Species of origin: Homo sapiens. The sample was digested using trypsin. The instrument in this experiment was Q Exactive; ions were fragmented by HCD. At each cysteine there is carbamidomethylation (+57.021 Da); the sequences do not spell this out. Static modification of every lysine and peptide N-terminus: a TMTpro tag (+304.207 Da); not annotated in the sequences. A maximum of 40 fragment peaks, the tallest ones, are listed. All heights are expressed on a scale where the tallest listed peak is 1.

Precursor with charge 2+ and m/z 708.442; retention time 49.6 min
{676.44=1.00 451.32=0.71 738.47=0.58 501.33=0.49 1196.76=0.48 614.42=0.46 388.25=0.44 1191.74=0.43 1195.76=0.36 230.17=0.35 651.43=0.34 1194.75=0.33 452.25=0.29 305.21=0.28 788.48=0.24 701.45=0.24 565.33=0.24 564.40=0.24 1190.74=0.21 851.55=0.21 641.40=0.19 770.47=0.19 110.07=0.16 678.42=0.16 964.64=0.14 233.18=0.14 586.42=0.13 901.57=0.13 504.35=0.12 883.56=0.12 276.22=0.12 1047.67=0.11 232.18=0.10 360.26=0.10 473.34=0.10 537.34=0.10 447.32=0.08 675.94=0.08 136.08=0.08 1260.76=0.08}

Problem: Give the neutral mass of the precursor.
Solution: By the relation M = (m/z − 1.00728) × 2, M is 1414.869 Da.

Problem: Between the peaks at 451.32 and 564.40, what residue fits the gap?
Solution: The gap comes to 113.08. The residue that fits is leucine or isoleucine (L/I), residue mass 113.08.

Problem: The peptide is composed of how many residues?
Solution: 7 residues in total.

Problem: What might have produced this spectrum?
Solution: M(+15.99)LISSIK
Estimated confidence: 0.99

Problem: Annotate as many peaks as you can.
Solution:
tag ion 305.21
y1 451.32
b1 452.25
b2-CH4SO 501.33
a2 537.34
y2 564.40
b2 565.33
b3-CH4SO 614.42
y3 651.43
parent-CH4SO++ 676.44
b3 678.42
b4-CH4SO 701.45
y4 738.47
b5-CH4SO 788.48
y5 851.55
b6-CH4SO 901.57
y6 964.64

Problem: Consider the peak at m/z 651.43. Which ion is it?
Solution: m/z 651.43 is identified as y3, representing the last 3 residues (SIK), charge 1+.

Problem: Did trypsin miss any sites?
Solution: Count: 0.

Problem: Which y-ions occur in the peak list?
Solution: y1, y2, y3, y4, y5 and y6.

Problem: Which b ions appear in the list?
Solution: b1, b2 and b3.